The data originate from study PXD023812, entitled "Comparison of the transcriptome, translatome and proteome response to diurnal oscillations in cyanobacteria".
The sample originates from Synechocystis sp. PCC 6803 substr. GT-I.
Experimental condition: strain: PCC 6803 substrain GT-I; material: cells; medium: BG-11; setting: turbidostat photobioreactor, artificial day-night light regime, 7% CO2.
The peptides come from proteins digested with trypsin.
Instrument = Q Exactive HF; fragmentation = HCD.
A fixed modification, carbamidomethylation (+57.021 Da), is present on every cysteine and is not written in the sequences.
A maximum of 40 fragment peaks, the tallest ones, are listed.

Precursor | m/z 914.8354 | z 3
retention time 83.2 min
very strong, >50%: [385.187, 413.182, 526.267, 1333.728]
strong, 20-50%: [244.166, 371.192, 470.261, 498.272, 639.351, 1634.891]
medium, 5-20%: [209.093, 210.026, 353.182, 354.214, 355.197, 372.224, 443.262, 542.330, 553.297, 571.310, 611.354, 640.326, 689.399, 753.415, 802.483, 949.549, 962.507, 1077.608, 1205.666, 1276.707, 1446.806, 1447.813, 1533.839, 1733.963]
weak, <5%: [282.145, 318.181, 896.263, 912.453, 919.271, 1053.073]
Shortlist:
1) [-17.0265]-QPGFLIPTTAVTSIGAQQFIFVAQPK (confidence 99%)
Molecular formula: C130H200N30O35 | Precursor mass error: +1.9 ppm | Organism: Synechocystis sp. | Precursor neutral mass: 2741.484 Da
Annotation: b2 (209.093), y2 (244.166), int(GFL) (318.181), y3-H2O (354.214), y3-NH3 (355.197), int(PTTA) (371.192), y3 (372.224), a4 (385.187), b4 (413.182), y4 (443.262), int(PTTAV) (470.261), a5 (498.272), b5 (526.267), y5 (542.330), int(PTTAVT) (571.310), a6 (611.354), b6 (639.351), y6 (689.399), y7 (802.483), y8 (949.549), y9 (1077.608), y10 (1205.666), y11 (1276.707), y12 (1333.728), y13 (1446.806), y13 isotope (1447.813), y14 (1533.839), y15 (1634.891), y16 (1733.963)